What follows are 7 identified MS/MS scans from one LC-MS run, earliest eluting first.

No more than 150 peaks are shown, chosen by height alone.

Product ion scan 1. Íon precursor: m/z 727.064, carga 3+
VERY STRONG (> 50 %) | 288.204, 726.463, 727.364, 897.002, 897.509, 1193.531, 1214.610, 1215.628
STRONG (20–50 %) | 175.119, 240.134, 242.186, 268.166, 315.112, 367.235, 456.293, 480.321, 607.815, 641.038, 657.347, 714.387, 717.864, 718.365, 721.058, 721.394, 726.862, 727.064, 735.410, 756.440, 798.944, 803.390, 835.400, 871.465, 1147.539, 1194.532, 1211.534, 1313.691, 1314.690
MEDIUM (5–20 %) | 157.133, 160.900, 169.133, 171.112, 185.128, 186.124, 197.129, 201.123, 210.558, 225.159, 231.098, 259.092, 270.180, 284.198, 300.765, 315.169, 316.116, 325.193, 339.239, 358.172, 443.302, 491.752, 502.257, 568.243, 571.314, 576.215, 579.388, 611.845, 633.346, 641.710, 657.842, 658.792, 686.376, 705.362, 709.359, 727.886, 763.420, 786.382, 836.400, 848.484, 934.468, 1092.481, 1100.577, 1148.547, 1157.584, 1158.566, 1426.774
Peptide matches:
  EEKPVAVLVGGTQDGKDLAPR (prob. 0.99)
Modified residues: none; Bond coverage: 15 of 20
Annotation: y1 = 175.12; y4 = 456.29; y5 = 571.31; y7 = 756.44; y8 = 871.47; y10 = 1100.58; y11 = 1157.58; y12 = 1214.61; y12 2+ = 607.82; y13 = 1313.69; y13 2+ = 657.35; y14 = 1426.77; y15 2+ = 763.42; y16 2+ = 798.94; y17 2+ = 848.48; y18 2+ = 897.00; y19 3+ = 641.04; b2 = 259.09; y9-NH3 2+ = 491.75; y14-NH3 2+ = 705.36; b7-H2O = 735.41; a2 = 231.10; p-H2O 3+ = 721.06; p 3+ = 727.06; int. PVA = 268.17; int. VAV = 270.18; int. AVL = 284.20; int. VGGT = 315.17; int. PVAV = 367.24; int. PVAVL = 480.32; int. PVAVLV = 579.39; y13 2+ isotope = 657.84; p-H2O 3+ isotope = 721.39; y18 2+ isotope = 897.51; y13 isotope = 1314.69

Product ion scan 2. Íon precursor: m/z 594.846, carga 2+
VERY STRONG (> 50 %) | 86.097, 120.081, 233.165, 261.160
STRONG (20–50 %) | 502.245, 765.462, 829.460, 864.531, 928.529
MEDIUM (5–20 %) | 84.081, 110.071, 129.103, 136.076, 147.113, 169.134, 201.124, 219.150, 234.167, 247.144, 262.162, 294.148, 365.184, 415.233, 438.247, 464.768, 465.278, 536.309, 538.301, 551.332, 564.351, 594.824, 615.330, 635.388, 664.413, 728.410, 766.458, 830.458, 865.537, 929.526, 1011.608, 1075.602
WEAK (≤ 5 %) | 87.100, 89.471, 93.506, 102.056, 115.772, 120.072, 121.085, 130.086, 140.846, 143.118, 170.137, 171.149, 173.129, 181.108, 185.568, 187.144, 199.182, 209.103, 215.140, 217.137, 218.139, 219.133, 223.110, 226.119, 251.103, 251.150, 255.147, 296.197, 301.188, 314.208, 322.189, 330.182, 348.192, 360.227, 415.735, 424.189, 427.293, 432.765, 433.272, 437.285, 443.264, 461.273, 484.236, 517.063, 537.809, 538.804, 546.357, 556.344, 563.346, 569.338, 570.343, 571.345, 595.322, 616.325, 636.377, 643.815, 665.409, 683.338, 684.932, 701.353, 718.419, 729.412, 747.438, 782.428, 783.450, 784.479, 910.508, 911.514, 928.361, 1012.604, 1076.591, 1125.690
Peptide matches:
  IFVTLLHAM[+15.9949]K (prob. 0.99)
Modified residues: oxidation on M9; Bond coverage: 9 of 9
Annotation: y1 = 147.11; y2 = 294.15; y3 = 365.18; y4 = 502.25; y5 = 615.33; y6 = 728.41; y7 = 829.46; y7 2+ = 415.23; y8 = 928.53; y8 2+ = 464.77; y9 = 1075.60; y9 2+ = 538.30; b2 = 261.16; b3 = 360.23; b4 = 461.27; y1-H2O = 129.10; y1-NH3 = 130.09; y3-CH4SO = 301.19; y4-CH4SO = 438.25; y4-H2O = 484.24; y5-CH4SO = 551.33; y6-CH4SO = 664.41; y7-CH4SO = 765.46; y8-CH4SO = 864.53; y8-H2O = 910.51; b4-H2O = 443.26; b5-H2O = 556.34; a2 = 233.17; int. VT-CO = 173.13; int. HA-CO = 181.11; int. TL-CO = 187.14; int. VT = 201.12; int. HA = 209.10; int. TL = 215.14; int. FV-CO = 219.15; int. FV = 247.14; int. LH = 251.15; int. VTL-H2O = 296.20; int. VTL = 314.21; int. LHA = 322.19; int. FVT-H2O = 330.18; int. FVT = 348.19; int. VTLL = 427.29; immonium K-NH3 = 84.08; immonium L/I = 86.10; immonium H = 110.07; immonium F = 120.08; immonium L/I isotope = 87.10; immonium F isotope = 121.09; a2 isotope = 234.17; b2 isotope = 262.16; y7 2+ isotope = 415.74; y9 2+ isotope = 538.80; y6 isotope = 729.41; y7 isotope = 830.46; y8-CH4SO isotope = 865.54; y8-H2O isotope = 911.51; y8 isotope = 929.53

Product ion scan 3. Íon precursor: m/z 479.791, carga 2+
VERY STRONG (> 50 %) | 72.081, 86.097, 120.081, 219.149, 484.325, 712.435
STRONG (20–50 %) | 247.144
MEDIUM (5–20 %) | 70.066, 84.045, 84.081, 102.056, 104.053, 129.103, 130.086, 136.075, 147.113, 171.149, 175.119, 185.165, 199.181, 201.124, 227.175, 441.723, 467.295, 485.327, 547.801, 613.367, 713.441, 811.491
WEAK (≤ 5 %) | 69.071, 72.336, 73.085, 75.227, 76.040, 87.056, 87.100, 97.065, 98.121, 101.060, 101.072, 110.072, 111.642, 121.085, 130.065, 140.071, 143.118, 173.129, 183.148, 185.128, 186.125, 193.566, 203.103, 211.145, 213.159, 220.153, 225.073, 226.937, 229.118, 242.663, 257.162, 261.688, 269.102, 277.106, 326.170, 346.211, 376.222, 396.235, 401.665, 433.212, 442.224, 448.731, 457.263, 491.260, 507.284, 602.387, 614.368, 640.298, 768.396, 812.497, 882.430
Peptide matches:
  FVVEPLVR (prob. 0.99)
Modified residues: none; Bond coverage: 4 of 7
Annotation: y1 = 175.12; y4 = 484.33; y4 2+ = 242.66; y5 = 613.37; y6 = 712.44; b2 = 247.14; b3 = 346.21; y2-NH3 = 257.16; y4-NH3 = 467.30; a2 = 219.15; int. PL-CO = 183.15; int. LV-CO = 185.17; int. VE-CO = 201.12; int. PL = 211.15; int. LV = 213.16; int. VE = 229.12; int. VEP = 326.17; immonium P = 70.07; immonium V = 72.08; immonium E-H2O = 84.05; immonium L/I = 86.10; immonium E = 102.06; immonium F = 120.08; immonium V isotope = 73.09; immonium L/I isotope = 87.10; immonium F isotope = 121.09; a2 isotope = 220.15; y4 isotope = 485.33; y5 isotope = 614.37; y6 isotope = 713.44

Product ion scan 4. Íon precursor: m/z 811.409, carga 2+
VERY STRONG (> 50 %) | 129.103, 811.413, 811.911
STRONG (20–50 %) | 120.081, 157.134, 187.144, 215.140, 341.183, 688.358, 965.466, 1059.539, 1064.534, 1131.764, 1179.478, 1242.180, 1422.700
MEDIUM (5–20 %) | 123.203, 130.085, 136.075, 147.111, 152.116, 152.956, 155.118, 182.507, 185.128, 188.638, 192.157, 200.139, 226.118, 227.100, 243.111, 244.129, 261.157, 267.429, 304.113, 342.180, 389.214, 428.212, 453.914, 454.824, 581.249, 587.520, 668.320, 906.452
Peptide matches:
  KATDAAVEAIAEMSSK (prob. 0.90)
Modified residues: none; Bond coverage: 5 of 15
Annotation: y1 = 147.11; y5 = 581.25; y9 = 965.47; y10 = 1064.53; y14 = 1422.70; b2 = 200.14; y1-H2O = 129.10; y1-NH3 = 130.09; p 2+ = 811.41; p 2+ isotope = 811.91

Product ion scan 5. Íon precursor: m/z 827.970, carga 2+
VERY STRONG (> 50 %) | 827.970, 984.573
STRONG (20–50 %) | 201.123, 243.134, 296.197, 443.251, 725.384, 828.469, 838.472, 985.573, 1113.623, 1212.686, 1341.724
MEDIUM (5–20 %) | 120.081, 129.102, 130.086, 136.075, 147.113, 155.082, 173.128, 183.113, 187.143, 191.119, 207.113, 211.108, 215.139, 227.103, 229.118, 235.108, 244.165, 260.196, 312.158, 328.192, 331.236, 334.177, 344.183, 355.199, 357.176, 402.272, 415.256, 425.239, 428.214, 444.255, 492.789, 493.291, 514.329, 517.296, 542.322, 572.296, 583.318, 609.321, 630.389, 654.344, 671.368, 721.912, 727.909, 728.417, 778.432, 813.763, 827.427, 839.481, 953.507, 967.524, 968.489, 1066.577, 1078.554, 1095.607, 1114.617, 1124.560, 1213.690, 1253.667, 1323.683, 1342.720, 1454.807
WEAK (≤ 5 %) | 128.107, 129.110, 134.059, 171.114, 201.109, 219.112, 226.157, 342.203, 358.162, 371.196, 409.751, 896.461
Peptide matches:
  VTIEVEPEKLDAAIK (prob. 0.99)
Modified residues: none; Bond coverage: 12 of 14
Annotation: y1 = 147.11; y2 = 260.20; y3 = 331.24; y4 = 402.27; y5 = 517.30; y6 = 630.39; y9 = 984.57; y9 2+ = 492.79; y10 = 1113.62; y11 = 1212.69; y12 = 1341.72; y13 = 1454.81; y13 2+ = 727.91; y14 2+ = 778.43; b2 = 201.12; b4 = 443.25; b5 = 542.32; b6 = 671.37; b11 = 1253.67; y1-H2O = 129.10; y1-NH3 = 130.09; y10-H2O = 1095.61; b2-H2O = 183.11; b3-H2O = 296.20; b4-H2O = 425.24; b12-NH3 2+ = 654.34; a2 = 173.13; a4 = 415.26; p 2+ = 827.97; int. TI-CO = 187.14; int. EV-H2O = 211.11; int. TI = 215.14; int. EP = 227.10; int. EV = 229.12; int. IE = 243.13; int. IEV = 342.20; int. TIE = 344.18; int. PEK = 355.20; int. EVE = 358.16; b4 isotope = 444.26; y9 2+ isotope = 493.29; y13 2+ isotope = 728.42; p 2+ isotope = 828.47; y9 isotope = 985.57; y10 isotope = 1114.62; y11 isotope = 1213.69; y12 isotope = 1342.72

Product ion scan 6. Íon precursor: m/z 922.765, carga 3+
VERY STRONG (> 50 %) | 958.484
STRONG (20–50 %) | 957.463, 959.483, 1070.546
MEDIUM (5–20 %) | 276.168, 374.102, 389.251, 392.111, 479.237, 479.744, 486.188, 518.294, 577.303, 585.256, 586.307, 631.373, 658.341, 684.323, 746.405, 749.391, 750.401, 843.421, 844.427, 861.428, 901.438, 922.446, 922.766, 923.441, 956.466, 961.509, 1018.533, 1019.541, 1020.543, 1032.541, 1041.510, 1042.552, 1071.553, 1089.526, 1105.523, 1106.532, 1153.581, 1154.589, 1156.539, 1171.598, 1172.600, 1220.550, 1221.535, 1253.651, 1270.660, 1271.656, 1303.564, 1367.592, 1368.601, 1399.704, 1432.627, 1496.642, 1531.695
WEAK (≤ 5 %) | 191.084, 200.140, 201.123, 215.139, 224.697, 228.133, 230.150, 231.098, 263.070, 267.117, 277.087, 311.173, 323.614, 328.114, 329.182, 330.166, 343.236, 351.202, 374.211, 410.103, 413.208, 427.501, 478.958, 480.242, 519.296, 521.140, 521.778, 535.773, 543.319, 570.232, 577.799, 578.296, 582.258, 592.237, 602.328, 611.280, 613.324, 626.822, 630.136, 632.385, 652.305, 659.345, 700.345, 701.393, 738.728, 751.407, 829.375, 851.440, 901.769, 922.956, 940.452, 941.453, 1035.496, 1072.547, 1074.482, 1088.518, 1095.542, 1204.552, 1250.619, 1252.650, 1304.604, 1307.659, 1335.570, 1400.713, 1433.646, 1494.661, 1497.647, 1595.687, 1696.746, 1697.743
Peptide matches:
  KITEADGQNITVEM[+15.9949]DM[+15.9949]PDDIEITR (prob. 0.99)
Modified residues: oxidation on M14 and oxidation on M16; Bond coverage: 18 of 23
Annotation: y2 = 276.17; y3 = 389.25; y4 = 518.29; y5 = 631.37; y6 = 746.41; y7 = 861.43; y8 = 958.48; y8 2+ = 479.74; y9 = 1105.52; y10 = 1220.55; y11 = 1367.59; y12 = 1496.64; y13 = 1595.69; y14 = 1696.75; b3 = 343.24; b5 = 543.32; b6 = 658.34; b8 = 843.42; b9 = 957.46; b9 2+ = 479.24; b10 = 1070.55; b10 2+ = 535.77; b11 = 1171.60; b11 2+ = 586.31; b12 = 1270.66; b13 = 1399.70; b13 2+ = 700.35; y12-CH4SO = 1432.63; y13-CH4SO = 1531.70; b4-NH3 2+ = 228.13; b8-H2O 2+ = 413.21; b9-NH3 = 940.45; b11-H2O = 1153.58; b11-H2O 2+ = 577.30; b12-H2O = 1252.65; b12-NH3 = 1253.65; b12-H2O 2+ = 626.82; a10 = 1042.55; p-CH4SO 3+ = 901.44; p 3+ = 922.77; int. TV = 201.12; int. IT = 215.14; int. TE = 231.10; int. M[+15.9949]D = 263.07; int. EM[+15.9949] = 277.09; int. NIT-H2O = 311.17; int. PDD = 328.11; int. NIT = 329.18; int. TVE = 330.17; int. EM[+15.9949]D-H2O = 374.10; int. EM[+15.9949]D = 392.11; int. M[+15.9949]DM[+15.9949] = 410.10; y8 2+ isotope = 480.24; y4 isotope = 519.30; b11-H2O 2+ isotope = 577.80; b11-H2O 2+ 2nd isotope = 578.30; b6 isotope = 659.35; b8 isotope = 844.43; p-CH4SO 3+ isotope = 901.77; b9-NH3 isotope = 941.45; y8 isotope = 959.48; b10 isotope = 1071.55; y9 isotope = 1106.53; b11-H2O isotope = 1154.59; b11 isotope = 1172.60; b12 isotope = 1271.66; y11 isotope = 1368.60; b13 isotope = 1400.71; y12 isotope = 1497.65; y14 isotope = 1697.74

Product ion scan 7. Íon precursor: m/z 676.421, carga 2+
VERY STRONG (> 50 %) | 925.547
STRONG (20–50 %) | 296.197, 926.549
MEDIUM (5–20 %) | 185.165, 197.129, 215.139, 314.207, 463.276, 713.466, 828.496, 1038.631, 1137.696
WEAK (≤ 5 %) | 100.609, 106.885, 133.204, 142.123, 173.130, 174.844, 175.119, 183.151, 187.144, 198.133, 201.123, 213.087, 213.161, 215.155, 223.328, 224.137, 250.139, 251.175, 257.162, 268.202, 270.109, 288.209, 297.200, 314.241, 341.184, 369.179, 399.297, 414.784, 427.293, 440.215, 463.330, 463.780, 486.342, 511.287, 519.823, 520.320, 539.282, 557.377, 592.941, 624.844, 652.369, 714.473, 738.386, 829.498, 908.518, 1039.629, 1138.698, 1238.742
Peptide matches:
  ITVIPDGVAVIVR (prob. 0.99)
Modified residues: none; Bond coverage: 9 of 12
Annotation: y1 = 175.12; y4 = 486.34; y5 = 557.38; y7 = 713.47; y8 = 828.50; y9 = 925.55; y9 2+ = 463.28; y10 = 1038.63; y10 2+ = 519.82; y11 = 1137.70; y12 = 1238.74; b2 = 215.14; b3 = 314.21; b4 = 427.29; y2-NH3 = 257.16; y9-NH3 = 908.52; b2-H2O = 197.13; b3-H2O = 296.20; a2 = 187.14; a4 = 399.30; int. TV-CO = 173.13; int. VI-CO = 185.17; int. TV = 201.12; int. PD = 213.09; int. VI = 213.16; int. PDG = 270.11; int. PDGV = 369.18; int. PDGVA = 440.22; int. PDGVAV = 539.28; b2-H2O isotope = 198.13; b3-H2O isotope = 297.20; y9 2+ isotope = 463.78; y10 2+ isotope = 520.32; y7 isotope = 714.47; y8 isotope = 829.50; y9 isotope = 926.55; y10 isotope = 1039.63; y11 isotope = 1138.70

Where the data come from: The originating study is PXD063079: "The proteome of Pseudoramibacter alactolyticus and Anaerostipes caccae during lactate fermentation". The study covers Anaerostipes caccae and Pseudoramibacter alactolyticus. Recorded for this sample: material: cells; time: mid-exponential phase. Digest: trypsin. Instrument: Q Exactive; fragmentation: HCD.